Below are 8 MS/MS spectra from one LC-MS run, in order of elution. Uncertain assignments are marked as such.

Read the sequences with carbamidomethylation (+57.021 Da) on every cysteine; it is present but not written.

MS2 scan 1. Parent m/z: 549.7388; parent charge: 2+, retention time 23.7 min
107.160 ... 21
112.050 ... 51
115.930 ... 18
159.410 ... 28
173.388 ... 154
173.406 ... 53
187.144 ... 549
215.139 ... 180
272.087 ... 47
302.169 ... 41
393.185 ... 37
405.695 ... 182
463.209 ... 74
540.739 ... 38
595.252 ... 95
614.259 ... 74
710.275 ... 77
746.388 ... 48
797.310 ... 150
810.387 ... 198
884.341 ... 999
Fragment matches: 187.144 -> a2; 215.139 -> b2; 302.169 -> b3; 393.185 -> y2; 540.739 -> parent-H2O²⁺; 595.252 -> y4; 710.275 -> y5; 797.310 -> y6; 884.341 -> y7
Sequences that fit:
  TLSSDSDW(diox)R | 0.90
Modified residues: dioxidation on W8 | Elemental formula: C44H67N13O20 | Precursor mass error: +0.5 ppm

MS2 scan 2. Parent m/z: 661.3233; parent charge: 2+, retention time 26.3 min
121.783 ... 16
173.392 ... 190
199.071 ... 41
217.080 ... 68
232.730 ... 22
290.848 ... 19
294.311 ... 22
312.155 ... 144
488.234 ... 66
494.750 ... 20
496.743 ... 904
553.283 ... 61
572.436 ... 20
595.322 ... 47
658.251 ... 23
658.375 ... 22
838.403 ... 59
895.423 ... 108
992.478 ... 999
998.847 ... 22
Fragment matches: 199.071 -> b2-H2O; 217.080 -> b2; 312.155 -> b3-H2O; 488.234 -> y9-NH3²⁺; 496.743 -> y9²⁺; 553.283 -> y10²⁺; 595.322 -> y5; 838.403 -> y7; 895.423 -> y8; 992.478 -> y9
Sequences that fit:
  DTIPGNESAVYR | 0.90
Modified residues: none | Elemental formula: C56H88N16O21 | Precursor mass error: +0.8 ppm

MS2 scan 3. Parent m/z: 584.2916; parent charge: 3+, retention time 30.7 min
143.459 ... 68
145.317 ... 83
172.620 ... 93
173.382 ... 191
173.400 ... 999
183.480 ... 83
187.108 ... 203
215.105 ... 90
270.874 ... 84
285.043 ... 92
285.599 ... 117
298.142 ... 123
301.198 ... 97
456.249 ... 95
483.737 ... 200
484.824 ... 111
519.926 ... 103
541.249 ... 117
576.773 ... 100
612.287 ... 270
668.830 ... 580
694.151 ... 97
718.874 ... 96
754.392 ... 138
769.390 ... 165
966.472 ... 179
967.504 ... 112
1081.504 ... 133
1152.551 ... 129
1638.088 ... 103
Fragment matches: 187.108 -> a2; 215.105 -> b2; 298.142 -> b3-H2O; 483.737 -> y8²⁺; 541.249 -> y9²⁺; 576.773 -> y10²⁺; 612.287 -> y11²⁺; 668.830 -> y12²⁺; 754.392 -> y6; 966.472 -> y8; 1081.504 -> y9; 1152.551 -> y10
Sequences that fit:
  DVTVLAADPDHAQ(deam)EIR | 0.85
Modified residues: deamidation on Q13 | Elemental formula: C74H119N21O28 | Precursor mass error: -0.2 ppm

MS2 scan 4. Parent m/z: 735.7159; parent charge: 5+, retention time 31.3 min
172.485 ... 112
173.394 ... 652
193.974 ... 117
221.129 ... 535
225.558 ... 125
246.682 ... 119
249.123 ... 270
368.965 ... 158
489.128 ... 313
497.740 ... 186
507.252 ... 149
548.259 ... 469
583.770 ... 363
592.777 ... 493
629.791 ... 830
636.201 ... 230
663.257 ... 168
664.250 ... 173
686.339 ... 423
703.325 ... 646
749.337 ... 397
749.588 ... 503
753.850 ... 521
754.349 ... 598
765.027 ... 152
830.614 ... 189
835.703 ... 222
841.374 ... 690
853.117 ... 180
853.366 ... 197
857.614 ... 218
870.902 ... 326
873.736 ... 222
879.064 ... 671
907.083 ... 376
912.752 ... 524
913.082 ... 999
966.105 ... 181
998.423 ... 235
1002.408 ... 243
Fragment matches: 221.129 -> a2; 249.123 -> b2; 497.740 -> y8²⁺; 548.259 -> y9²⁺; 629.791 -> y10²⁺; 663.257 -> b6-H2O; 686.339 -> y5; 703.325 -> y11²⁺; 753.850 -> y12²⁺; 754.349 -> y12²⁺ 13C; 870.902 -> y14²⁺; 913.082 -> y23³⁺; 1002.408 -> b18-H2O²⁺
Sequences that fit:
  TFCQSGPCTIN(deam)NAHN(deam)TESFTFYTGNHPHNYR | 0.20
  TFCQSGPCTINN(deam)AHN(deam)TESFTFYTGNHPHNYR | 0.20
  TFCQSGPCTIN(deam)N(deam)AHNTESFTFYTGNHPHNYR | 0.20
  TFCQSGPCTIN(deam)NAHNTESFTFYTGNHPHNYR selected as M+1 | 0.10

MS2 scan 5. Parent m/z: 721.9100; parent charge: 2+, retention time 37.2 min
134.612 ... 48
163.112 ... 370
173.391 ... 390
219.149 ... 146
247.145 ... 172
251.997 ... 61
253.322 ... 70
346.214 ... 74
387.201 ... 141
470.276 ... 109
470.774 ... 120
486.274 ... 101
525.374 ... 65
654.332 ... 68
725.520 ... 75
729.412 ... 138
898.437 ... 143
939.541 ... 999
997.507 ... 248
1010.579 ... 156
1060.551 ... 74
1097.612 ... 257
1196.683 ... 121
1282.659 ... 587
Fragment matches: 219.149 -> a2; 247.145 -> b2; 346.214 -> b3; 470.276 -> y9²⁺; 470.774 -> y9²⁺ 13C; 486.274 -> b5-H2O; 729.412 -> y7; 939.541 -> y9; 1010.579 -> y10; 1097.612 -> y11; 1196.683 -> y12
Sequences that fit:
  FVVSAPLGAALNQR | 0.90
Modified residues: none | Elemental formula: C65H107N19O18 | Precursor mass error: +0.9 ppm

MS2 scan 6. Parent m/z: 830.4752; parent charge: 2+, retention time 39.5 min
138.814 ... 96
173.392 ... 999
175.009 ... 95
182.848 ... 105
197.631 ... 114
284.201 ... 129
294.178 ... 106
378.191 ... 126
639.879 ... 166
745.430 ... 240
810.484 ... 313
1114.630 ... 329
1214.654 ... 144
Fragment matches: 284.201 -> b3; 1114.630 -> y12; 1214.654 -> b13
Sequences that fit:
  AIVYVSGPGLSVASLAR | 0.60

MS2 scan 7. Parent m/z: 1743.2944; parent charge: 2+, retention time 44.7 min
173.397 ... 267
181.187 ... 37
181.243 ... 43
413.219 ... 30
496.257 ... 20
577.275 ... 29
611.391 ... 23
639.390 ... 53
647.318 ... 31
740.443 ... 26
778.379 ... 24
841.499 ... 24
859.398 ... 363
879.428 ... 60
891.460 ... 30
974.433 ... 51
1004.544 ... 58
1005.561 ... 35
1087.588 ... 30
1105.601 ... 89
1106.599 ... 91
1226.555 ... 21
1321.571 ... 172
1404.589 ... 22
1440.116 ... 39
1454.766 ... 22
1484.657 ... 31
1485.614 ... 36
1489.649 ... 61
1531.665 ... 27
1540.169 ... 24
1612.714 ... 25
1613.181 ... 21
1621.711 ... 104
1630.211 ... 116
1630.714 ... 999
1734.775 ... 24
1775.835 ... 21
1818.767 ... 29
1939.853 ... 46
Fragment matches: 413.219 -> int. PPFA; 577.275 -> int. PN(deam)GHAV; 611.391 -> a6; 639.390 -> b6; 647.318 -> y6; 740.443 -> b7; 859.398 -> y8; 974.433 -> y9; 1004.544 -> b9; 1087.588 -> b10-H2O; 1105.601 -> b10; 1106.599 -> b10 13C; 1321.571 -> y12; 1484.657 -> y13; 1621.711 -> y31-NH3²⁺; 1630.211 -> y31²⁺; 1734.775 -> parent-NH3²⁺; 1818.767 -> y17
Sequences that fit:
  LLPPFATTYTPSYSGAGGGYYPSYDPN(deam)GHAVTY | 0.85
Modified residues: deamidation on N27 | Elemental formula: C163H221N35O51 | Precursor mass error: -1.0 ppm

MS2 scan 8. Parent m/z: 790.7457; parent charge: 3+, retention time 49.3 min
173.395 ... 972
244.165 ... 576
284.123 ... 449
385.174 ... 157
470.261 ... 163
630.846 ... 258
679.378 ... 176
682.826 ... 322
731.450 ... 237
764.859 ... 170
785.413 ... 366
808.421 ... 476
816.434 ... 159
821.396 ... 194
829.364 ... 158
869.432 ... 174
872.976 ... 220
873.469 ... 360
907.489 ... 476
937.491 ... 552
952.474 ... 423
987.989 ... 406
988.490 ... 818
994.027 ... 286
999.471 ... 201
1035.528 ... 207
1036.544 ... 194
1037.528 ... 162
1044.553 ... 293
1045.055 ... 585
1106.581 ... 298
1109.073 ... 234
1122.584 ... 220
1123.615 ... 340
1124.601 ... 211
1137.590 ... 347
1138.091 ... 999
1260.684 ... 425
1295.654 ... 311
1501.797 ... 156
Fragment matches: 244.165 -> y2; 284.123 -> b3; 385.174 -> b4; 731.450 -> y7; 869.432 -> b8; 1035.528 -> y18-NH3²⁺; 1501.797 -> y13
Sequences that fit:
  PGETIELEEIHDYLLGLGFPK | 0.55

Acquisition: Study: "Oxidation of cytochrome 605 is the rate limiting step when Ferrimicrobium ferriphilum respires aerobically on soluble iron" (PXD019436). Sampled organism(s): Ferrimicrobium acidiphilum DSM 19497. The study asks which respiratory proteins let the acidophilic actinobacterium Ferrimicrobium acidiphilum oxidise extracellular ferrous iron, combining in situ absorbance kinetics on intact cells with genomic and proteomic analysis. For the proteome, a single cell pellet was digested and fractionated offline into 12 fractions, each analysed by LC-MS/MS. Experimental condition: run type: fraction series; strain: DSM 19497; material: cells; fraction: basic reverse phase fraction 03. The digesting enzyme was trypsin. Instrument: Orbitrap Fusion (fragmentation by HCD).